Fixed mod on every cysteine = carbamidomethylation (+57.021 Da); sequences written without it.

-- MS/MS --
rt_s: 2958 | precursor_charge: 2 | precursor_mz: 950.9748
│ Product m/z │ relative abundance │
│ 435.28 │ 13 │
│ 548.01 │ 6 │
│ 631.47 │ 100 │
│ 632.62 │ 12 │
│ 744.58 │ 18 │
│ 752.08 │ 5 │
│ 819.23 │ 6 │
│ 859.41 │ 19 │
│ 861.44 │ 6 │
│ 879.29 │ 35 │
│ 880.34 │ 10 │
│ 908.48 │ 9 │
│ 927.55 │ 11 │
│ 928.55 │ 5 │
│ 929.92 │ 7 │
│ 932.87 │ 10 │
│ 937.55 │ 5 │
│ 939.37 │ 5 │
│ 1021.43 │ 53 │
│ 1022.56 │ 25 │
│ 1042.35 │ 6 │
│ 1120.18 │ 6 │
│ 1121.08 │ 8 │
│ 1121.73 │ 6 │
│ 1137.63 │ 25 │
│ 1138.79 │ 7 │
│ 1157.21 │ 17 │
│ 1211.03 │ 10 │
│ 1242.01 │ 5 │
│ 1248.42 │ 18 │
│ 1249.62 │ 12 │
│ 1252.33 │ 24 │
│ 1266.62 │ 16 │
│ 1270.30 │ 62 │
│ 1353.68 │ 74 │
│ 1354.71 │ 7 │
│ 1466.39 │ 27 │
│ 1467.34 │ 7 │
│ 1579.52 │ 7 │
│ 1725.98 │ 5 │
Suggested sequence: EAYAISEDYDLPVLFR
Match confidence: 99%
Competing matches: none
Matched intensity: 69%; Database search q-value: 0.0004; Precursor neutral mass: 1899.935 Da; Residues whose order the peaks leave open: E1-I5, P12-L14, F15-R16
Ions assigned: 631.47 is y_5, 1353.68 is y_11, 1270.30 is b_11, 879.29 is b_8, 1466.39 is b_13 or y_12, 1137.63 is y_9, 1252.33 is b_11-H2O, 859.41 is y_7, 744.58 is y_6, 1157.21 is b_10, 1266.62 is y_10, 435.28 is y_3 or b_4, 632.62 is y_5 isotope, 880.34 is b_8 isotope, 1138.79 is y_9 isotope, 1579.52 is b_14, 1354.71 is y_11 isotope, 1042.35 is b_9, 548.01 is b_5, 861.44 is b_8-H2O

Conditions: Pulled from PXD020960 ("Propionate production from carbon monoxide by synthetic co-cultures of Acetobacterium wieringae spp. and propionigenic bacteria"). The study's record names Acetobacterium wieringae and Anaerotignum neopropionicum DSM 3847. Recorded for this sample: strain: Acetobacterium wieringae strain JM + Anaerotignum neopropionicum DSM 3847; material: cell pellet; treatment: carbon monoxide with 20 mM acetate; medium: basal medium with 1 mM formate, 0.1 g/L yeast extract, 20 mM acetate, CO/N2/CO2 (50:30:20) headspace; time: day 15; extract: SDS lysate, in-gel trypsin digest; fraction: gel slice 1. Enzyme used for proteolysis: trypsin. Data were collected with CID fragmentation on LTQ Orbitrap. MS2 resolution: low (0.5 m/z tolerance).